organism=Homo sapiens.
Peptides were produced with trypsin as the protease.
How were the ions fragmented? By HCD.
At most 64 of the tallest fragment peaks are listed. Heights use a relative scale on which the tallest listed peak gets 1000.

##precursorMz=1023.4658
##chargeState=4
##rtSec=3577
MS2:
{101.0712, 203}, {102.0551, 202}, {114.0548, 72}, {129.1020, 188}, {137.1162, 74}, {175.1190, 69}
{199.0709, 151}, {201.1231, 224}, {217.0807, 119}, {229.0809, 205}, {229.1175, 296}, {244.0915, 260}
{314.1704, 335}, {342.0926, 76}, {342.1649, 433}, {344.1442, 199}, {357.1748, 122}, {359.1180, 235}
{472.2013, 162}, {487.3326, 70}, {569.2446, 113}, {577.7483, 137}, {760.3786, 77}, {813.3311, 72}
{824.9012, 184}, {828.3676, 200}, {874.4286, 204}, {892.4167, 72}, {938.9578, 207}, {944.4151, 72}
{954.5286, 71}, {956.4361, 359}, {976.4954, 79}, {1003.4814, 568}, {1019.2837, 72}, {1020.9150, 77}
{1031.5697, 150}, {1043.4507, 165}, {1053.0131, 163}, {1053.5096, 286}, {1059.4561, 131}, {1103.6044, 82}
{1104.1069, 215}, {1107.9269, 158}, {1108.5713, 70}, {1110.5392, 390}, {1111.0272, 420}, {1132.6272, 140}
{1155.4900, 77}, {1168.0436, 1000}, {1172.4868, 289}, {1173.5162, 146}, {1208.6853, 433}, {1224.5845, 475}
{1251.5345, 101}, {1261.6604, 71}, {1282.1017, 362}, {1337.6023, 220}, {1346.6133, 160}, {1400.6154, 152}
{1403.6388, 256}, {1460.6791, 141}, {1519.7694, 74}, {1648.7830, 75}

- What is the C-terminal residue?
  Arginine, symbol R.

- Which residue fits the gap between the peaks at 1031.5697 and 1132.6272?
  The match is threonine (T): gap 101.0575, residue mass 101.0477.

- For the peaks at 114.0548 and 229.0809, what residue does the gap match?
  A gap of 115.0261 fits aspartate (D), residue mass 115.0269.

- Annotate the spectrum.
  175.1190 [y1 +R] | 487.3326 [y4 +LKA] | 1031.5697 [y9] | 1132.6272 [y10 +T] | 1261.6604 [y11 +E] | 1519.7694 [y13 +EE] | 760.3786 [y13 2+] | 1648.7830 [y14 +E] | 824.9012 [y14 2+] | 874.4286 [y15 2+ +V] | 938.9578 [y16 2+ +E] | 1003.4814 [y17 2+ +E] | 1053.0131 [y18 2+ +V] | 1110.5392 [y19 2+ +D] | 1168.0436 [y20 2+ +D] | 1224.5845 [y21 2+ +L] | 1282.1017 [y22 2+ +D] | 1403.6388 [y24 2+ +DQ] | 114.0548 [b1 +[+42.0106]-A] | 229.0809 [b2 +D] | 342.1649 [b3 +I] | 828.3676 [b7] | 956.4361 [b8 +Q] | 1043.4507 [b9 +S] | 1172.4868 [b10 +E] | 1400.6154 [b12 +LD] | 1337.6023 [y23-NH3 2+] | 1155.4900 [b10-NH3] | 577.7483 [b10-H2O 2+] | 314.1704 [a3] | 199.0709 [int(SE-H2O)] | 201.1231 [int(DI-CO)] | 217.0807 [int(SE)] | 229.1175 [int(DI)] | 244.0915 [int(DQ)] | 344.1442 [int(DID)] | 357.1748 [int(LDQ)] | 359.1180 [int(DQD)] | 472.2013 [int(LDQD)] | 101.0712 [Imm-Q] | 102.0551 [Imm-E] | 1053.5096 [y18 2+ iso1]

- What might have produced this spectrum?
  [+42.0106]-ADIDNKEQSELDQDLDDVEEVEEEETGEETKLKAR 99%